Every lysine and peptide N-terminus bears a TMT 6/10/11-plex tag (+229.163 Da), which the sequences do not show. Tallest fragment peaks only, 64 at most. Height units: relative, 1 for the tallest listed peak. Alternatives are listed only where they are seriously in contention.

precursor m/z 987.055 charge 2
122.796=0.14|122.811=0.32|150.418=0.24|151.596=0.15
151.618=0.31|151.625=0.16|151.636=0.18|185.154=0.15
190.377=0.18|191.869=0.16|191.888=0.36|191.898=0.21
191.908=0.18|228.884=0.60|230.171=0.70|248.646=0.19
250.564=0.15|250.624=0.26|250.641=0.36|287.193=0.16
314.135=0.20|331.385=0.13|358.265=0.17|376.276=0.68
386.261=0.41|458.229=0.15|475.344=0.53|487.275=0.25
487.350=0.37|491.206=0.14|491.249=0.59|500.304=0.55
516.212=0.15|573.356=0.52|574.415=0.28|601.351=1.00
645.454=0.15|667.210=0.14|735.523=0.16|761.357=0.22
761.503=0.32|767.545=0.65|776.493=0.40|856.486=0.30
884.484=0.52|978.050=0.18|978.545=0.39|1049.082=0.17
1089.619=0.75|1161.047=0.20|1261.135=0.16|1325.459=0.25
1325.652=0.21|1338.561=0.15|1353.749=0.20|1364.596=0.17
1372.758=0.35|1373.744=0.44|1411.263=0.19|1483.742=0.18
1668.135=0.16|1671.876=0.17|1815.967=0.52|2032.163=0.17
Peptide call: GVNTPWPTDMAVVK (99%)
PTMs: only the fixed ones | Matched intensity: 44% | Cleavages seen: 10 of 13 | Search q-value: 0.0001 | Residues the ladder does not order: P5-W6, P7-D9
Fragment matches:
| m/z | ion |
|---|---|
| 376.28 | y1+ |
| 475.34 | y2+ |
| 574.42 | y3+ |
| 645.45 | y4+ |
| 776.49 | y5+ |
| 1089.62 | y8+ |
| 1372.76 | y10+ |
| 287.19 | b1+ |
| 386.26 | b2+ |
| 500.30 | b3+ |
| 601.35 | b4+ |
| 884.48 | b6+ |
| 358.27 | a2+ |
| 573.36 | a4+ |
| 856.49 | a6+ |
| 978.05 | precursor-H2O++ |
| 978.55 | precursor-NH3++ |
| 314.14 | internal PTD |
| 516.21 | internal PTDMA |
| 230.17 | tag ion |

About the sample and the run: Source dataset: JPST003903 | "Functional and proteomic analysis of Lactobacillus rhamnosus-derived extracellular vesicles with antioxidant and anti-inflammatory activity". The material is from Lacticaseibacillus rhamnosus. Vesicles lysed in 8 M urea, reduced with DTT, alkylated with iodoacetamide, trypsin digested, C18 desalted, TMT 6-plex labelled and pooled; nano-LC on PepMap C18 50 cm, 180 min gradient, Orbitrap Exploris 480. Proteins were proteolysed with trypsin. The fragments were produced by HCD.